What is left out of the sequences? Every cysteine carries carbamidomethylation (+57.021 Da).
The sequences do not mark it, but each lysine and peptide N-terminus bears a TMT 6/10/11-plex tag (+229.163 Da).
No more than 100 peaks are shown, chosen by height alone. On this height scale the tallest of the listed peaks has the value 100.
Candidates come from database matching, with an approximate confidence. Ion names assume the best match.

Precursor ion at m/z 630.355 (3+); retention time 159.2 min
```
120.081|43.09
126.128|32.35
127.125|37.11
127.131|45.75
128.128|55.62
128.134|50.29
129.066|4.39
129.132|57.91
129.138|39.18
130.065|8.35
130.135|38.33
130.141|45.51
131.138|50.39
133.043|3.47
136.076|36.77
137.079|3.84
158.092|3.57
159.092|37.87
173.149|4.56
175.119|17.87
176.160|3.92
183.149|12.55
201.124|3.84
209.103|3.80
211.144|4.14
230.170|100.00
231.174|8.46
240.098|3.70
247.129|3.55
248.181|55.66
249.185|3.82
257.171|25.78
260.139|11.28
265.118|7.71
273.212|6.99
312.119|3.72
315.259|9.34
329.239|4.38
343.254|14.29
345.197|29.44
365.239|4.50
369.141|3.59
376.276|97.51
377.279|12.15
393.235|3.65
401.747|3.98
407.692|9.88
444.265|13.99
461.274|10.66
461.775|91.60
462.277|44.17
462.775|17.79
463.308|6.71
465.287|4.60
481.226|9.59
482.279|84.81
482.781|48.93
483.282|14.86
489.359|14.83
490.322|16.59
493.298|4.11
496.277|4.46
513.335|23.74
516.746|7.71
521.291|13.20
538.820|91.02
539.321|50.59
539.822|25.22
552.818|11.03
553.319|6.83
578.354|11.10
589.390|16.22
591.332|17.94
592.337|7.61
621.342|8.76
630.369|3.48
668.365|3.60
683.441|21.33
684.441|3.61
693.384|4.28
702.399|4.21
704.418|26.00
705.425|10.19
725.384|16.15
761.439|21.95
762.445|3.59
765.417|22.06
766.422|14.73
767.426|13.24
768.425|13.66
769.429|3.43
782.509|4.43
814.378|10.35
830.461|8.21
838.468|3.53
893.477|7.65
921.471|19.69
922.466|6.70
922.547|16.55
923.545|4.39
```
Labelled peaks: 230.17 cleaved tag; 376.28 y1; 129.13 reporter ion; 128.13 reporter ion; 131.14 reporter ion; 128.13 reporter ion; 127.13 reporter ion; 130.14 reporter ion; 120.08 imm(F); 129.14 reporter ion; 130.14 reporter ion; 159.09 imm(W); 127.13 reporter ion; 126.13 reporter ion; 704.42 b4; 257.17 y2++; 513.34 y2; 761.44 b5; 683.44 y4; 921.47 b6; 490.32 b2; 589.39 b3; 343.25 b1; 377.28 y1 isotope; 705.43 b4 isotope; 315.26 a1; 231.17 cleaved tag isotope; 893.48 a6; 922.47 b6 isotope; 782.51 y5; 684.44 y4 isotope; 762.45 b5 isotope; 133.04 imm(C(cam))
Putative peptide: IFVN(+0.98)GCWVGIHK (almost certain)
Modifications: deamidation on N4; Chemical formula: C83[13C]8H139N19[15N]2O20S; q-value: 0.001; Taxon: Homo sapiens; Precursor neutral mass: 1888.043 Da; Stretches of unproven order: G9-I10

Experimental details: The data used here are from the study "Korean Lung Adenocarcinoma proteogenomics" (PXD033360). Taxonomy: Homo sapiens. Proteogenomic study of lung adenocarcinoma in never-smokers lacking EGFR and ALK alterations, integrating genome, transcriptome and TMT-based proteome and phosphoproteome of tumors and adjacent normal tissue. Tumors were classified into proliferation, immune, angiogenesis and metabolism subgroups with distinct outcomes. Each run is one high-pH fraction of a TMT 10-plex set mixing several patients' samples. Experimental condition: material: lung tissue; clinical group: never-smoker lung adenocarcinoma without EGFR or ALK alteration; extract: tryptic peptides, high-pH reversed-phase fraction, global proteome; fraction: 23. Proteolysis was carried out with trypsin. Instrument = Q Exactive; fragmentation = HCD.